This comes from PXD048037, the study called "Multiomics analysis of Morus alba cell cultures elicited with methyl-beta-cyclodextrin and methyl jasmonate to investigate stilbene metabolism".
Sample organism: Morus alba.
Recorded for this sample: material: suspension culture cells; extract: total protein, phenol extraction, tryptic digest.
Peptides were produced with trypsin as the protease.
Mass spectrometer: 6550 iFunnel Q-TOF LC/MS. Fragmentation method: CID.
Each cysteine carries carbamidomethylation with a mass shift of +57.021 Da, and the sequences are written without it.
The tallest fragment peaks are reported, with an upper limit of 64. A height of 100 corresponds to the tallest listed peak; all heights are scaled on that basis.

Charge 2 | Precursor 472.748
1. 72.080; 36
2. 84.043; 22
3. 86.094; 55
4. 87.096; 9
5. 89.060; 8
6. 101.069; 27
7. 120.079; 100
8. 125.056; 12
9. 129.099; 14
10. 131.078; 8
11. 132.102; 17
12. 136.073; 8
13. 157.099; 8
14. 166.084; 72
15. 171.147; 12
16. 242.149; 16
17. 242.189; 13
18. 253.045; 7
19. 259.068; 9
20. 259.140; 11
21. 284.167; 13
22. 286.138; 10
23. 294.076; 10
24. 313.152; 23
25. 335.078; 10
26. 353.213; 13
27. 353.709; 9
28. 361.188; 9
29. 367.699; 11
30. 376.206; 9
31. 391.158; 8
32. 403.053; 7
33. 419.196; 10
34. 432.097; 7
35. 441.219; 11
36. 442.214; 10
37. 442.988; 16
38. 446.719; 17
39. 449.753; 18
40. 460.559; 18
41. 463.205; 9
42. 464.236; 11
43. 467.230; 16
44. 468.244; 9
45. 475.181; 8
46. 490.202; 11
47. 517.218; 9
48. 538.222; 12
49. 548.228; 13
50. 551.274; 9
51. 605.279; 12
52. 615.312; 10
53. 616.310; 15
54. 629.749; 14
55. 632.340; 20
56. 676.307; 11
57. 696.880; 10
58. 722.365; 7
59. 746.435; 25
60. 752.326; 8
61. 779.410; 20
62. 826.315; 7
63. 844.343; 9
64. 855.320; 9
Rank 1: LKDFQFF
How sure: 0.80
Alternatives: none
Neutral mass: 943.481 Da
Peak assignments: 84.043 Imm-Q-NH3 | 86.094 Imm-L/I | 87.096 Imm-L/I iso1 | 120.079 Imm-F | 166.084 y1 | 242.189 b2 | 313.152 y2 | 441.219 y3 | 464.236 precursor-NH3 2+ | 615.312 b5-NH3 | 632.340 b5 | 779.410 b6